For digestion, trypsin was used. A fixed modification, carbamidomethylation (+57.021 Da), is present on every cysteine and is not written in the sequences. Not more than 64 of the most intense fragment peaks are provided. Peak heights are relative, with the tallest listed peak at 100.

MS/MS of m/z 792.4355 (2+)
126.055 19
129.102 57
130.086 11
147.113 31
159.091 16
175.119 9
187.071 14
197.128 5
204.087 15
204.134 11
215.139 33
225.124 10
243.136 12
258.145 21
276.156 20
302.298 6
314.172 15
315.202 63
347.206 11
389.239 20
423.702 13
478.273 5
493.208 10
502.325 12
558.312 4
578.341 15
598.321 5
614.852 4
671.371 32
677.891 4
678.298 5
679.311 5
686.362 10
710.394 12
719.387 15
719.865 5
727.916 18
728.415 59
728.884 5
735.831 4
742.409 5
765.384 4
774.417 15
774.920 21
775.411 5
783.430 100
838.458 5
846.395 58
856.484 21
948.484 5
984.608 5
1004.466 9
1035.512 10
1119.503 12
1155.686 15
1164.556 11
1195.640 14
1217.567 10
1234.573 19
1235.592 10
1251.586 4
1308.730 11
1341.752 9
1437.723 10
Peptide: ELGEGNKKPEILEK
ID confidence: firm, 99%
Modifications: none | Calculated monoisotopic mass: 1582.8566 Da | Bonds covered: 9 of 13 | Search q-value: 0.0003 | Precursor neutral mass: 1582.856 Da | Stretches of unproven order: G3-E4, G5-N6, P9-E10
What each peak is:
126.055 19 n/a
129.102 57 y1-H2O
130.086 11 y1-NH3
147.113 31 y1
159.091 16 n/a
175.119 9 n/a
187.071 14 GE internal
197.128 5 n/a
204.087 15 n/a
204.134 11 n/a
215.139 33 a2
225.124 10 b2-H2O
243.136 12 b2
258.145 21 y2-H2O
276.156 20 y2
302.298 6 n/a
314.172 15 n/a
315.202 63 n/a
347.206 11 n/a
389.239 20 y3
423.702 13 n/a
478.273 5 n/a
493.208 10 n/a
502.325 12 y4
558.312 4 n/a
578.341 15 y10++
598.321 5 b11++
614.852 4 n/a
671.371 32 y12++
677.891 4 n/a
678.298 5 n/a
679.311 5 n/a
686.362 10 n/a
710.394 12 n/a
719.387 15 b13++
719.865 5 n/a
727.916 18 y13++
728.415 59 y6
728.884 5 n/a
735.831 4 n/a
742.409 5 n/a
765.384 4 n/a
774.417 15 n/a
774.920 21 n/a
775.411 5 n/a
783.430 100 p-H2O++
838.458 5 b8-H2O
846.395 58 n/a
856.484 21 n/a
948.484 5 n/a
984.608 5 y8
1004.466 9 n/a
1035.512 10 n/a
1119.503 12 n/a
1155.686 15 y10
1164.556 11 n/a
1195.640 14 b11
1217.567 10 n/a
1234.573 19 n/a
1235.592 10 n/a
1251.586 4 n/a
1308.730 11 b12
1341.752 9 y12
1437.723 10 n/a